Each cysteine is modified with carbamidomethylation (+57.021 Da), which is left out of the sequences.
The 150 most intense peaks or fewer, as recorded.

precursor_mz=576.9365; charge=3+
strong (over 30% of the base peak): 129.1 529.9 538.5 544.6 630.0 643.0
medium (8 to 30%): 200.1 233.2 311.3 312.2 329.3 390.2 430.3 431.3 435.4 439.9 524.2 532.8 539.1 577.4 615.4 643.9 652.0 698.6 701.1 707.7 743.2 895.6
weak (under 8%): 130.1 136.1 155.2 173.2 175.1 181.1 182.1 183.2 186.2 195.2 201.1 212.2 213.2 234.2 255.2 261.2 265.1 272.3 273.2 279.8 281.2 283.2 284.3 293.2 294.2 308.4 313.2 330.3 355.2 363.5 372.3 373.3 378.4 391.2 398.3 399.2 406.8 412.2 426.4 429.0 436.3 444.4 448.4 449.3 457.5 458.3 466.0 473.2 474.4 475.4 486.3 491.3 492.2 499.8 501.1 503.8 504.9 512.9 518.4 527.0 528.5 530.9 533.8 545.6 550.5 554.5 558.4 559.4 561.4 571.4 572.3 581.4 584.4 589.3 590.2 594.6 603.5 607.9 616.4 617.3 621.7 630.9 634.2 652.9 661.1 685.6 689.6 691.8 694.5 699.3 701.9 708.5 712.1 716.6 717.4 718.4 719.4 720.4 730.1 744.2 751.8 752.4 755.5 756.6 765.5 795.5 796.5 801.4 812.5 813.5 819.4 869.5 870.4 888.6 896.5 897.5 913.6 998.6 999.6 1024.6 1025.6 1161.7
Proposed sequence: KAEPYETS(+79.97)QGKGTPR
Match confidence: 85%
Competing matches: KAEPYET(+79.97)SQGKGTPR - 10%
The fragments leave the site open.
Mods: phosphorylation on S8
Formula: C70H114N21O28P
Theoretical neutral mass: 1727.7880 Da
Mass error: -0.2 ppm
Share of listed intensity explained: 27%
Bond coverage: 10 of 14
Protein: Serine/threonine-protein kinase tousled-like 2 (TLK2, Q86UE8)
Position in protein: 66-80
Protein's organism: Homo sapiens
Order not shown by the fragments: K1-A2, T7-Q9, G12-T13
What each peak is for the first candidate:
  136.1 Imm-Y
  175.1 y1
  200.1 b2
  272.3 y2
  311.3 b3-H2O
  329.3 b3
  426.4 b4
  430.3 y4
  431.3 y4 isotope
  435.4 y11 3+
  544.6 parent-H3PO4 3+
  558.4 y5
  559.4 y5 isotope
  589.3 b5
  615.4 y6
  616.4 y6 isotope
  630.0 b12-H3PO4 2+
  652.0 y12-H3PO4 2+
  701.1 y12 2+
  718.4 b6
  719.4 b6 isotope
  812.5 y8-H3PO4
  813.5 y8-H3PO4 isotope

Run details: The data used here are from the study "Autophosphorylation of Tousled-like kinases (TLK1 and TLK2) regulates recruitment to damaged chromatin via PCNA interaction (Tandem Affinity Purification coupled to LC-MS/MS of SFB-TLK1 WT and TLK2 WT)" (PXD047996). The sample derives from Homo sapiens. Conditions of this sample: strain: HEK293T; material: cell lysate, soluble fraction; genotype: overexpression of SFB-tagged TLK1 wild type; treatment: bait SFB-TLK1; time: 24 hours after transfection; medium: DMEM with 10% fetal bovine serum; extract: tandem affinity purification (streptavidin, S-protein). Source instrument: Orbitrap Fusion. Fragment tolerance: 0.5 m/z.